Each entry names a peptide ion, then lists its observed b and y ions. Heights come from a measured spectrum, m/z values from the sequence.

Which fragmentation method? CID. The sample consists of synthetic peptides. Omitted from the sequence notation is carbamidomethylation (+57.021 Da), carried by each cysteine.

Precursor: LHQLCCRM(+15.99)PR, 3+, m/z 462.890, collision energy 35
175.119=1% y1, 190.108=1% b3++, 251.150=29% b2, 272.172=1% y2, 288.158=1% y4++
368.173=1% y5++, 379.209=3% b3, 419.207=1% y3, 448.188=3% y6++, 484.731=1% b7++
492.293=1% b4, 504.730=12% y7++, 558.249=1% b8++, 568.760=100% y8++, 637.289=8% y9++
652.324=1% b5, 735.339=1% y5, 812.354=1% b6, 968.455=1% b7, 1115.491=1% b8

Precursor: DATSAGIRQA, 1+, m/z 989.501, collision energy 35
374.215=1% y3, 375.151=1% b4, 446.188=1% b5, 487.299=1% y4, 503.210=2% b6
544.320=2% y5, 615.357=3% y6, 616.294=2% b7, 702.389=2% y7, 772.395=15% b8
803.437=5% y8, 874.474=100% y9, 900.453=8% b9

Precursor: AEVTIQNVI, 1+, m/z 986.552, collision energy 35
300.155=1% b3, 401.203=1% b4, 473.272=9% y4, 514.287=4% b5, 586.356=3% y5
642.346=5% b6, 687.404=2% y6, 756.389=13% b7, 786.472=2% y7, 855.457=100% b8
915.515=1% y8

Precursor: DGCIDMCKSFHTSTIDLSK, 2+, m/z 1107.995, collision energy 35
333.086=3% b3, 347.229=7% y3, 446.170=4% b4, 462.256=11% y4, 501.267=1% y9++
561.197=8% b5, 575.340=4% y5, 607.736=1% b10++, 676.265=4% b11++, 676.388=4% y6
682.364=2% y12++, 692.238=4% b6, 726.789=5% b12++, 762.380=1% y13++, 763.420=16% y7
770.305=1% b13++, 820.829=1% b14++, 827.900=26% y14++, 852.268=10% b7, 864.467=20% y8
877.371=13% b15++, 885.413=6% y15++, 934.884=18% b16++, 941.956=6% y16++, 980.363=5% b8
991.426=13% b17++, 1001.526=18% y9, 1021.971=4% y17++, 1034.942=7% b18++, 1050.482=100% y18++
1067.396=11% b9, 1148.595=11% y10, 1214.464=7% b10, 1235.627=27% y11, 1351.523=17% b11
1363.722=9% y12, 1452.570=9% b12, 1523.752=14% y13, 1539.603=4% b13, 1640.650=1% b14
1654.793=6% y14, 1753.734=11% b15, 1769.820=3% y15, 1868.761=14% b16, 1882.904=1% y16
1981.845=1% b17

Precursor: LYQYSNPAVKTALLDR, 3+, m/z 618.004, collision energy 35
175.119=1% y1, 202.119=1% y3++, 258.661=1% y4++, 277.155=8% b2, 290.146=1% y2
294.179=1% y5++, 344.703=1% y6++, 403.230=2% y3, 405.213=6% b3, 408.751=2% y7++
458.285=1% y8++, 493.803=1% y9++, 516.314=7% y4, 542.330=4% y10++, 568.277=5% b4
582.806=1% b10++, 587.351=2% y5, 599.351=10% y11++, 642.867=11% y12++, 655.309=2% b5
668.848=3% b12++, 688.399=2% y6, 724.399=56% y13++, 725.390=4% b13++, 769.352=1% b6
781.932=2% b14++, 788.428=100% y14++, 816.494=1% y7, 866.404=1% b7, 869.960=5% y15++
915.562=1% y8, 937.441=1% b8, 986.599=1% y9, 1036.510=1% b9, 1083.652=1% y10
1164.605=1% b10, 1336.690=1% b12

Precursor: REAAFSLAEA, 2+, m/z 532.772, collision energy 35
219.098=5% y2, 286.151=1% b2, 288.150=1% b5++, 290.135=4% y3, 357.188=1% b3
388.208=4% b7++, 403.219=2% y4, 423.727=24% b8++, 428.225=2% b4, 488.248=100% b9++
490.251=6% y5, 575.294=8% b5, 637.319=1% y6, 662.326=3% b6, 708.356=1% y7
775.410=14% b7, 779.393=1% y8, 846.447=21% b8, 908.436=1% y9, 975.489=1% b9

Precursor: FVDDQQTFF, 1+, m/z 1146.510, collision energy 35
362.171=1% b3, 477.198=8% b4, 542.261=5% y4, 605.257=9% b5, 670.320=7% y5
733.315=25% b6, 785.346=1% y6, 834.363=32% b7, 900.373=2% y7, 981.431=100% b8
999.442=1% y8

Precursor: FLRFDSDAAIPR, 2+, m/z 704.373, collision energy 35
261.160=1% b2, 272.172=9% y2, 365.198=1% y7++, 385.256=2% y3, 417.261=6% b3
441.211=1% b7++, 456.293=3% y4, 476.730=1% b8++, 512.248=2% b9++, 527.330=100% y5
564.329=1% b4, 568.790=1% b10++, 574.296=4% y10++, 617.317=1% b11++, 630.838=2% y11++
642.357=4% y6, 679.356=39% b5, 729.389=31% y7, 766.388=2% b6, 844.416=6% y8
881.415=73% b7, 952.452=1% b8, 991.484=15% y9, 1023.489=9% b9, 1136.573=17% b10
1147.585=1% y10, 1233.626=2% b11, 1260.670=1% y11

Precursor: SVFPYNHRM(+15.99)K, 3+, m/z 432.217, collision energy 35
147.113=1% y1, 187.108=8% b2, 294.148=1% y2, 294.158=1% y4++, 334.176=2% b3
351.179=1% y5++, 423.201=1% b7++, 432.711=1% y6++, 450.249=1% y3, 481.237=16% y7++
501.251=1% b8++, 554.771=100% y8++, 574.769=1% b9++, 587.308=1% y4, 594.292=1% b5
604.306=1% y9++, 701.351=1% y5, 708.335=1% b6, 864.414=1% y6, 1001.495=1% b8

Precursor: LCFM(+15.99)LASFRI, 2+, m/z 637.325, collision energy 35
274.122=30% b2, 288.203=18% y2, 297.174=1% y5++, 421.190=9% b3, 427.234=1% y7++
435.271=23% y3, 500.768=11% y8++, 522.303=78% y4, 568.226=20% b4, 571.778=96% b9++
580.783=37% y9++, 593.341=54% y5, 681.310=17% b5, 706.425=31% y6, 752.347=43% b6
839.379=7% b7, 853.460=26% y7, 986.447=11% b8, 1000.528=100% y8, 1142.549=1% b9
1160.559=2% y9

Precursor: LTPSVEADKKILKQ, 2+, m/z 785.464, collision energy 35
275.171=2% y2, 312.192=1% b3, 388.255=3% y3, 399.224=1% b4, 471.251=1% b9++
472.300=1% y8++, 498.292=1% b5, 501.340=2% y4, 535.298=1% b10++, 536.822=1% y9++
586.356=2% y10++, 591.840=1% b11++, 627.335=1% b6, 629.434=5% y5, 629.872=5% y11++
648.382=4% b12++, 678.398=100% y12++, 698.372=1% b7, 712.430=53% b13++, 728.922=4% y13++
757.529=15% y6, 813.399=4% b8, 872.556=3% y7, 941.494=1% b9, 943.594=6% y8
1069.589=3% b10, 1072.636=8% y9, 1171.704=2% y10, 1182.673=6% b11, 1258.737=1% y11
1295.757=8% b12, 1355.789=5% y12, 1423.852=1% b13, 1456.837=1% y13

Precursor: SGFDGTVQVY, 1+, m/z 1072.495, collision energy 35
407.156=2% b4, 409.208=3% y3, 464.178=1% b5, 508.277=2% y4, 565.225=3% b6
609.324=1% y5, 664.294=14% b7, 666.346=3% y6, 781.373=2% y7, 792.352=21% b8
891.421=100% b9, 928.441=2% y8, 985.463=1% y9

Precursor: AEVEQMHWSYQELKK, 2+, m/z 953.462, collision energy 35
275.208=5% y2, 300.155=3% b3, 388.292=13% y3, 413.182=6% b7++, 429.198=6% b4
448.248=2% y7++, 506.221=4% b8++, 517.334=9% y4, 541.287=3% y8++, 549.737=3% b9++
557.257=5% b5, 609.817=4% y9++, 631.269=3% b10++, 645.393=13% y5, 675.337=5% y10++
688.297=12% b6, 695.298=8% b11++, 739.366=16% y11++, 759.820=26% b12++, 803.888=17% y12++
808.456=25% y6, 816.362=8% b13++, 825.356=65% b7, 853.422=100% y13++, 880.409=12% b14++
895.488=69% y7, 1011.435=43% b8, 1081.568=85% y8, 1098.467=24% b9, 1218.627=93% y9
1261.531=17% b10, 1349.667=34% y10, 1389.589=21% b11, 1477.726=9% y11, 1518.632=39% b12
1606.768=5% y12, 1631.716=54% b13, 1705.837=2% y13, 1759.811=10% b14